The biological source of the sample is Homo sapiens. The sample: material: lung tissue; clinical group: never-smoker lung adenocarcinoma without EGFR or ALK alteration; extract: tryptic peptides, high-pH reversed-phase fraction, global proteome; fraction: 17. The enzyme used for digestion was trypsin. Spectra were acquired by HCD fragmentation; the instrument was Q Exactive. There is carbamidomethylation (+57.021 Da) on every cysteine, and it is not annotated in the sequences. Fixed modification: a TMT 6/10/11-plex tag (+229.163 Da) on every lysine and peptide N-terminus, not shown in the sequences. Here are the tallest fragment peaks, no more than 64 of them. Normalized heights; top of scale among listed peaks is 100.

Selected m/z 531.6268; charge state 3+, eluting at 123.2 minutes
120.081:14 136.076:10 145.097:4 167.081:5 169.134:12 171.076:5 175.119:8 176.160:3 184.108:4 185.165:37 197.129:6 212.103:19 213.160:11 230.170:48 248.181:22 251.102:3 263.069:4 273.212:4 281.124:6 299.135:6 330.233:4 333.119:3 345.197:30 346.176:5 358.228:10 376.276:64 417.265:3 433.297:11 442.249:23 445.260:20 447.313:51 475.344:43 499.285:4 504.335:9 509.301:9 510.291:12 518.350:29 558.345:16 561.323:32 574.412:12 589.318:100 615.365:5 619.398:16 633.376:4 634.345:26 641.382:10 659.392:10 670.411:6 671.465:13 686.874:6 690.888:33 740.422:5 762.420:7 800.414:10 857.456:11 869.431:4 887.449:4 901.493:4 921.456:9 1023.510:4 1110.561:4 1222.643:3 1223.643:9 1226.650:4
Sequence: DPFPNSSTAAK (99%)
Formula: C65[13C]8H115N15[15N]2O22 | Backbone bonds with an ion: 9 of 10 | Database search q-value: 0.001 | Protein's organism: Homo sapiens
Interpreted peaks: 376.276 (y1 +K); 447.313 (y2 +A); 518.350 (y3 +A); 619.398 (y4 +T); 345.197 (b1 +D); 442.249 (b2 +P); 589.318 (b3 +F); 800.414 (b5 +PN); 887.449 (b6 +S); 869.431 (b6-H2O); 561.323 (a3); 184.108 (internal-PN-CO); 212.103 (internal-PN); 281.124 (internal-PNS-H2O); 299.135 (internal-PNS); 120.081 (imm F); 230.170 (cleaved tag)